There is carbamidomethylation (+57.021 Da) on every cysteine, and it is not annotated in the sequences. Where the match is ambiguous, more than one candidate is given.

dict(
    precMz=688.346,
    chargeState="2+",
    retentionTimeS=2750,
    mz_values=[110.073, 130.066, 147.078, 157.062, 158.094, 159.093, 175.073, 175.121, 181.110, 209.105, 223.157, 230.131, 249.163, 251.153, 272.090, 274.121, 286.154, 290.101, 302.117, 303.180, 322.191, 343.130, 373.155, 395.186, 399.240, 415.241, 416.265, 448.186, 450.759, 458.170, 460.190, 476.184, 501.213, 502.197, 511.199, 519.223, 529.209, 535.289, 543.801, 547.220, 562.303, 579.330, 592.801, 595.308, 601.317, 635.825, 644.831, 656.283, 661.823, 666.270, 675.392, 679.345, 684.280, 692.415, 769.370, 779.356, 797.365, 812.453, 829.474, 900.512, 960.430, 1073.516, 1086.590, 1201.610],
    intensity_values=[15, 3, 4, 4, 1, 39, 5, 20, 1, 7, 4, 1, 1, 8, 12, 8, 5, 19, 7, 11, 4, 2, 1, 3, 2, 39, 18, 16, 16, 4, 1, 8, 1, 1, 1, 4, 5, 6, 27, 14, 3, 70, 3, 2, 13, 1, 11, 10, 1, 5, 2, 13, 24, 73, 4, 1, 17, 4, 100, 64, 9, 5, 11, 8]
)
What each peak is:
110.07	imm. H
147.08	a2
157.06	b2-H2O
158.09	y1-NH3
159.09	imm. W
175.07	b2
175.12	y1
181.11	int. AH-CO
209.11	int. AH
223.16	int. HL-CO
251.15	int. HL
272.09	b3-H2O
274.12	int. DW-CO
286.15	y2-NH3
290.10	b3
302.12	int. DW
303.18	y2
322.19	int. AHL
373.16	int. DWA
395.19	int. WAH
399.24	y3-NH3
415.24	y6++
416.27	y3
448.19	a4
450.76	y7++
458.17	b4-H2O
460.19	int. SDWA
476.18	b4
519.22	a5
529.21	b5-H2O
535.29	y8-NH3++
543.80	y8++
547.22	b5
562.30	y4-NH3
579.33	y4
592.80	y9-NH3++
601.32	y9++
635.83	y10-H2O++
644.83	y10++
656.28	a6
666.27	b6-H2O
675.39	y5-NH3
679.35	prec-H2O++
684.28	b6
692.42	y5
769.37	a7
779.36	b7-H2O
797.37	b7
812.45	y6-NH3
829.47	y6
900.51	y7
960.43	b8
1073.52	b9
1086.59	y8
Peptide candidates:
1. SSDWAHLYLQR [99%]
Modifications: none | Formula: C62H90N18O18 | Calculated monoisotopic mass: 1374.6680 Da | Explained intensity: 97% | Protein match: Disintegrin and metalloproteinase domain-containing protein 30 (ADAM30, Q9UKF2) | Position in protein: 289-299

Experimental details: Sample from Homo sapiens. Fragmented using HCD.